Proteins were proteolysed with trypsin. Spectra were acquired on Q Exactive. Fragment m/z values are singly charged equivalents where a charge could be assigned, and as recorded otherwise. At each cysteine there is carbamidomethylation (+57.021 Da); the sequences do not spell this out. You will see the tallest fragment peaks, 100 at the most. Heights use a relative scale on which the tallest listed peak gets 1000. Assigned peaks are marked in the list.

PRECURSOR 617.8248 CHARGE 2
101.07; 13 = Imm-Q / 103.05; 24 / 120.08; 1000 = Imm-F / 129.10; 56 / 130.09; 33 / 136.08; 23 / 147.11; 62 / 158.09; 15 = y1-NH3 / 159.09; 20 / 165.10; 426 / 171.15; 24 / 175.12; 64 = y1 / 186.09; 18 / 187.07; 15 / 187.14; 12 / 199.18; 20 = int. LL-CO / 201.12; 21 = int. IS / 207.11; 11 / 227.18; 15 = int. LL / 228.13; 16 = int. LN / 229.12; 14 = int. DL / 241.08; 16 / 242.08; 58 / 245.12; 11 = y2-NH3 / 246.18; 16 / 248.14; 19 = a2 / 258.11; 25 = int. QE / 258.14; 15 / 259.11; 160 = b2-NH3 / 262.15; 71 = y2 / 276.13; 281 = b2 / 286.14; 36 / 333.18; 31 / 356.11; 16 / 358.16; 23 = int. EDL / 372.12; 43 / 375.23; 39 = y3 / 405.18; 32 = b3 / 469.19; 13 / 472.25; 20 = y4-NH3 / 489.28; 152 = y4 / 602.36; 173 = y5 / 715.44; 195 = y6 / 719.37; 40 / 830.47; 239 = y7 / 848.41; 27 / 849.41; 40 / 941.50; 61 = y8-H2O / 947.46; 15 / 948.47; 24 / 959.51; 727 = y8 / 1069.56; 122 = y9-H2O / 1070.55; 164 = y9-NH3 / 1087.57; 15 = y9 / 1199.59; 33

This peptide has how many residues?
The peptide is 10 residues long.

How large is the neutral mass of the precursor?
(m/z − 1.00728) × 2 = 1233.635 Da.

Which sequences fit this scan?
FQEDLLNISR
Estimated confidence: almost certain
Competing matches: none